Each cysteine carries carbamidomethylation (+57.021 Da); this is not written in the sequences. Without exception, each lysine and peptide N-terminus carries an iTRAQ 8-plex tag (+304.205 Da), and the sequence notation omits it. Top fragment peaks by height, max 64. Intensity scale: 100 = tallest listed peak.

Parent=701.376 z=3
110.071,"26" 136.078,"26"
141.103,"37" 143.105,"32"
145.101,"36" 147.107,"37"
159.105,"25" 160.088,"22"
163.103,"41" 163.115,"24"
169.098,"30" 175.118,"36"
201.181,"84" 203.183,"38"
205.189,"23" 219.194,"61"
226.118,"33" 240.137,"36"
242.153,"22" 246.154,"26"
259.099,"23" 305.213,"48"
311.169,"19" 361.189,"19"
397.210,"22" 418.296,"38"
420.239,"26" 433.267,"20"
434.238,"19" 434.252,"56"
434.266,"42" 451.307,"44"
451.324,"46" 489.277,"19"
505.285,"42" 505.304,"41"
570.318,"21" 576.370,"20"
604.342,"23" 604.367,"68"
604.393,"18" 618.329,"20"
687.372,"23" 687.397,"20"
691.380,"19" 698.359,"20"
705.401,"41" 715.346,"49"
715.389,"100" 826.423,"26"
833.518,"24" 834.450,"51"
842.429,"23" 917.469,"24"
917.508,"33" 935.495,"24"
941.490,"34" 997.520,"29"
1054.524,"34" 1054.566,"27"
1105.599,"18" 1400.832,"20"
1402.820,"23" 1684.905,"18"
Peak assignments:
175.12,y(1)
489.28,y(4)
618.33,y(5)
997.52,y(9)
1054.52,y(10)
434.25,b(1)
505.29,b(2)
604.37,b(3)
705.40,b(4)
834.45,b(5)
935.50,b(6)
1105.60,b(8)
698.36,y(6)-NH3
826.42,y(16)-NH3++
687.40,b(4)-H2O
576.37,a(3)
305.21,tag ion
Proposed peptide: EAVTETLGGPQPELSNR (prob. 99%)
Modified residues: only the fixed ones | Chemical formula: C82[13C]7H148N25[15N]O32 | Monoisotopic mass: 2101.0958 Da | Bond coverage: 11 of 16 | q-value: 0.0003 | Precursor neutral mass: 2101.106 Da | Order not shown by the fragments: G9-P12, L14-N16

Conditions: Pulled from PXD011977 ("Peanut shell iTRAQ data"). Source organism: Arachis hypogaea. Sample conditions: run type: fraction series; material: shell; extract: high-pH reversed-phase peptide fraction; itraq channels: mixed treatment conditions. The protease here was trypsin. Data were collected on TripleTOF 5600.